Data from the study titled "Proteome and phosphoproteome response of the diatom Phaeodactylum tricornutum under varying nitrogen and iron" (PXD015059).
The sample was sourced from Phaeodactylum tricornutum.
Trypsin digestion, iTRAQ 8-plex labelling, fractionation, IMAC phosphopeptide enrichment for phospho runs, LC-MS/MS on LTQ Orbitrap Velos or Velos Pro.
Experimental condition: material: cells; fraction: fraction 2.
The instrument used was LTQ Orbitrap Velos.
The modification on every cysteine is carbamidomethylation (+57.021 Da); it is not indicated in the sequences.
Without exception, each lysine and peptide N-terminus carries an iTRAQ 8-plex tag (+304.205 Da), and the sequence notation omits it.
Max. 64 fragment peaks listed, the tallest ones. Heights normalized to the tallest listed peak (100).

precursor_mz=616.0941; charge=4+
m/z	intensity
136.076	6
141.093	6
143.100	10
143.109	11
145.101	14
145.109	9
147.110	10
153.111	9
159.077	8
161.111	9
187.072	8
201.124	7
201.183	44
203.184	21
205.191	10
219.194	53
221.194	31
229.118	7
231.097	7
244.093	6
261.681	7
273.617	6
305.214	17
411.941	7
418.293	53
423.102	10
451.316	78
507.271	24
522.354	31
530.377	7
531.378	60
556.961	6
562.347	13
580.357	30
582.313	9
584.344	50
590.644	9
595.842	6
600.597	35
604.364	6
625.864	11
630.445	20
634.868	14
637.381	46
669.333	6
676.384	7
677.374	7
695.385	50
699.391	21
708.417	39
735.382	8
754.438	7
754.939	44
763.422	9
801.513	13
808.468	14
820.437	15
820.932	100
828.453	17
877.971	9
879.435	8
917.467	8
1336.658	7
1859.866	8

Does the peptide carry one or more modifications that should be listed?
Modifications to report: none.

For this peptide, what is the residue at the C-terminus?
Lysine, i.e. K.

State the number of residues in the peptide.
A total of 14 residues.

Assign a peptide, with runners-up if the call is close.
SDIDKTEQDIADAK
Certainty: confident, 99%

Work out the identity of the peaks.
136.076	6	?
141.093	6	?
143.100	10	?
143.109	11	?
145.101	14	?
145.109	9	?
147.110	10	?
153.111	9	?
159.077	8	?
161.111	9	?
187.072	8	?
201.124	7	?
201.183	44	?
203.184	21	?
205.191	10	?
219.194	53	?
221.194	31	?
229.118	7	?
231.097	7	?
244.093	6	?
261.681	7	y2++
273.617	6	?
305.214	17	tag ion
411.941	7	?
418.293	53	?
423.102	10	?
451.316	78	y1+
507.271	24	b2+
522.354	31	y2+
530.377	7	?
531.378	60	?
556.961	6	?
562.347	13	?
580.357	30	?
582.313	9	?
584.344	50	b5++
590.644	9	?
595.842	6	?
600.597	35	?
604.364	6	?
625.864	11	b6-H2O++
630.445	20	?
634.868	14	b6++
637.381	46	y3+
669.333	6	?
676.384	7	?
677.374	7	?
695.385	50	?
699.391	21	b7++
708.417	39	y4+
735.382	8	b4+
754.438	7	?
754.939	44	?
763.422	9	b8++
801.513	13	?
808.468	14	?
820.437	15	?
820.932	100	b9++
828.453	17	?
877.971	9	?
879.435	8	?
917.467	8	?
1336.658	7	?
1859.866	8	?